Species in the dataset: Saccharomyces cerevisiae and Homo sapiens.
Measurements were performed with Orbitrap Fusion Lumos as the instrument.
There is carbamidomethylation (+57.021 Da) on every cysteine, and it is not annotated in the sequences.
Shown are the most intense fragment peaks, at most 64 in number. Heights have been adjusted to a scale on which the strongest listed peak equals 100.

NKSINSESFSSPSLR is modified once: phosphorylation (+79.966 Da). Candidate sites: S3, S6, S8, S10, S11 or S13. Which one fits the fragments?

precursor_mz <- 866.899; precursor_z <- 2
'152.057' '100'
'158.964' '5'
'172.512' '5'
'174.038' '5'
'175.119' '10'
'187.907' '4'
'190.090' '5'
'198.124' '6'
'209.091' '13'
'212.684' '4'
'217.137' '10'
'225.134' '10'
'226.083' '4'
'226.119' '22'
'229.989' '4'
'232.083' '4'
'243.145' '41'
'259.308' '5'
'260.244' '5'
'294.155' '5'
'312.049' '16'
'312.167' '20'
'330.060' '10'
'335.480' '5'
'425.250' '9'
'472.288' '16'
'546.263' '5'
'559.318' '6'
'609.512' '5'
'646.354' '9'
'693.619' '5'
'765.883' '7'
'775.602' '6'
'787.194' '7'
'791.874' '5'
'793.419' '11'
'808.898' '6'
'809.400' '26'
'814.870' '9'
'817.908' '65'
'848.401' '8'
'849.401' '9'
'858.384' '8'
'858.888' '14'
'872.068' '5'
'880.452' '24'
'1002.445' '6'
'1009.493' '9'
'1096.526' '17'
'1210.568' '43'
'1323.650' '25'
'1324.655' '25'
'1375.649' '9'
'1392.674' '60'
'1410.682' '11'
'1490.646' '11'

The ions y10+ at 1096.526, y11+ at 1210.568 and y12+ at 1323.650 fit S3 and not S6. S3 fits y8+ at 880.452, y11+ at 1210.568 and y12+ at 1323.650; the alternative, S8, fails to. A fit to y8+ at 880.452, y11+ at 1210.568 and y12+ at 1323.650 is obtained with S3 and not with S10. NKS(+79.97)INSESFSSPSLR, modified at S3.

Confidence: 0.99
Assignments: 175.119 (y1+); 225.134 (b2-H2O+); 226.119 (b2-NH3+); 243.145 (b2+); 312.167 (b3-H3PO4+); 425.250 (b4-H3PO4+); 472.288 (y4+); 559.318 (y5+); 646.354 (y6+); 793.419 (y7+); 817.908 (parent-H3PO4++); 858.384 (parent-NH3++); 858.888 (parent-NH3++ isotope); 880.452 (y8+); 1009.493 (y9+); 1096.526 (y10+); 1210.568 (y11+); 1323.650 (y12+); 1324.655 (y12+ isotope); 1392.674 (y13-H3PO4+); 1490.646 (y13+)